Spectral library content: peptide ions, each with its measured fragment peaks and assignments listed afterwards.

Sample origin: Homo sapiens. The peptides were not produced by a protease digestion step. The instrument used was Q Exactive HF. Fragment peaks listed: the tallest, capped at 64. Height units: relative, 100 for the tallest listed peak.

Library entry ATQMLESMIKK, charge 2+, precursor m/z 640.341
90.02[14];100.08[14];101.07[52] (imm(Q));102.06[16] (imm(E));110.07[32];120.08[47]
129.10[100] (y1-H2O);136.08[25];140.12[15];143.12[14];145.10[16] (a2);145.32[12]
147.11[18] (y1);155.08[21] (b2-H2O);173.09[16] (b2);212.10[20] (int(TQ-H2O));230.11[22] (int(TQ));242.19[14] (int(IK))
275.21[20] (y2);283.14[29] (b3-H2O);301.15[30] (b3);535.97[26];545.29[29] (y9-H2O^2+);545.79[37] (y9-NH3^2+)
561.30[14];577.51[13];584.76[18];587.33[14];587.53[15];735.40[35] (y6)
799.42[14];848.49[44] (y7);979.52[48] (y8)
Reliability: 99%